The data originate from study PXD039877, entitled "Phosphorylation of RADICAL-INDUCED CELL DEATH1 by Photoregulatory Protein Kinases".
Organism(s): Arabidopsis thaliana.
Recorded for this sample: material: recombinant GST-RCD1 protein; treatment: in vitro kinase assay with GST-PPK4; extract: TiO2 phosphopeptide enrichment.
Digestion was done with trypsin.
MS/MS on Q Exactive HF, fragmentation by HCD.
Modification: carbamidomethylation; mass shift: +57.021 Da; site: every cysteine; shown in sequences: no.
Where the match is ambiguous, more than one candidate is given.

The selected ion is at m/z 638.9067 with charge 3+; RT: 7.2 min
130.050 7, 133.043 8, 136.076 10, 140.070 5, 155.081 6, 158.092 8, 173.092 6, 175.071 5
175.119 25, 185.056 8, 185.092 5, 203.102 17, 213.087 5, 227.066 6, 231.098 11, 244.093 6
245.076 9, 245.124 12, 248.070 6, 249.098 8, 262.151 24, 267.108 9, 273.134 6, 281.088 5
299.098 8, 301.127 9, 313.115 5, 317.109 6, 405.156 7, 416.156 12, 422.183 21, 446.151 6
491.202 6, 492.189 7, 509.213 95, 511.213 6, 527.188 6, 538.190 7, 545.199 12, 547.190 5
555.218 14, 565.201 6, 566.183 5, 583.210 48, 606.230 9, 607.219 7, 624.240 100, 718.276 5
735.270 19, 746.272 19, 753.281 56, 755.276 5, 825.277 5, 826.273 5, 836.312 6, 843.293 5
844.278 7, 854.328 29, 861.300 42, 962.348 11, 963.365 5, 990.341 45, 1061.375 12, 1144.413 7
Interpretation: (fo)-SSNEHYDEATEDSCSR (85%); else another sequence or form (15%)
Precursor mass error: +0.7 ppm
Bond coverage: 13 of 15
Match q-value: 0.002
Identified fragments: {"133.043": "Imm-C(cam)", "136.076": "Imm-Y", "155.081": "internal-AT-H2O", "158.092": "y1-NH3", "173.092": "internal-AT", "175.071": "a2", "175.119": "y1", "185.056": "b2-H2O", "203.102": "internal-TE-CO", "213.087": "internal-TE-H2O", "227.066": "internal-DE-H2O", "231.098": "internal-TE", "244.093": "internal-NE", "245.076": "internal-DE", "245.124": "y2-NH3", "248.070": "internal-SC", "249.098": "internal-EH-H2O", "262.151": "y2", "267.108": "internal-EH", "273.134": "internal-HY-CO", "299.098": "b3-H2O", "301.127": "internal-HY", "317.109": "b3", "405.156": "y3-NH3", "416.156": "internal-HYD", "422.183": "y3", "446.151": "b4", "491.202": "y4-H2O", "492.189": "y4-NH3", "509.213": "y4", "545.199": "internal-EHYD", "555.218": "a5", "565.201": "b5-H2O", "566.183": "b5-NH3", "583.210": "b5", "606.230": "y5-H2O", "607.219": "y5-NH3", "624.240": "y5", "718.276": "a6", "746.272": "b6", "753.281": "y6", "836.312": "y7-H2O", "843.293": "b7-H2O", "844.278": "b7-NH3", "854.328": "y7", "861.300": "b7", "962.348": "a8", "990.341": "b8", "1061.375": "b9", "1144.413": "b10-H2O"}